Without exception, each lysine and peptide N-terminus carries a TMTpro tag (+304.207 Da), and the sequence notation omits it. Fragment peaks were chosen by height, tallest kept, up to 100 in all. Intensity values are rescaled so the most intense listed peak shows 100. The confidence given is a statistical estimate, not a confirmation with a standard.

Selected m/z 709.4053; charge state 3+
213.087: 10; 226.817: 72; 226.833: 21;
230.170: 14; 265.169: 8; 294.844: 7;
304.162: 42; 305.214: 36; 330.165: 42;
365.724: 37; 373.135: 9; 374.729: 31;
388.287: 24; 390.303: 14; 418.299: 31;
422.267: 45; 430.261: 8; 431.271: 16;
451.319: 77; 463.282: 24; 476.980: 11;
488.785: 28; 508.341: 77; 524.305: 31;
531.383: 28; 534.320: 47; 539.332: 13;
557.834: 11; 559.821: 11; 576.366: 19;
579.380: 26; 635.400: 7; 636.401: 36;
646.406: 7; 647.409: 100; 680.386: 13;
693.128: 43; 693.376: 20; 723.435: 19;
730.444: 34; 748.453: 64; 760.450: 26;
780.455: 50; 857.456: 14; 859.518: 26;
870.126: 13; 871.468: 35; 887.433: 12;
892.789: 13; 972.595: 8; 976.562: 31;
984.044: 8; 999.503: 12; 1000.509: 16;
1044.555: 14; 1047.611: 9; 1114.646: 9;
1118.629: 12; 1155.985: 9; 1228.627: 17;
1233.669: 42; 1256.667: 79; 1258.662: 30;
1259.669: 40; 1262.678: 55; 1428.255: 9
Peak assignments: 451.319 y1+, 508.341 y2+, 579.380 y3+, 636.401 y4+, 723.435 y5+, 780.455 y6+, 463.282 b2+, 534.320 b3+, 647.409 b4+, 748.453 b5+, 976.562 b7+, 1047.611 b8+, 1118.629 b9+, 1233.669 b10+, 730.444 b5-H2O+, 330.165 internal TLD, 373.135 internal DAAD, 305.214 intact tag
Sequence: TGAITLDAADIGSGAGK, 99%
Mods: only the fixed ones
Calculated monoisotopic mass: 2125.1876 Da
Precursor mass error: +3.0 ppm
Organism: Bdellovibrio bacteriovorus
Neutral mass: 2125.194 Da

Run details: The sample was prepared from Bdellovibrio bacteriovorus HD100. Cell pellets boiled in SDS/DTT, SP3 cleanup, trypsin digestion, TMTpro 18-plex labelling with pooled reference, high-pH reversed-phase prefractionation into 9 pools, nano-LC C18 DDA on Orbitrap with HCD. Experimental condition: strain: HD100 and K-12 MG1655; material: cell pellet; genotype: wild type; medium: Ca/HEPES buffer. Protein cleavage by trypsin. Measured on Orbitrap Fusion Lumos.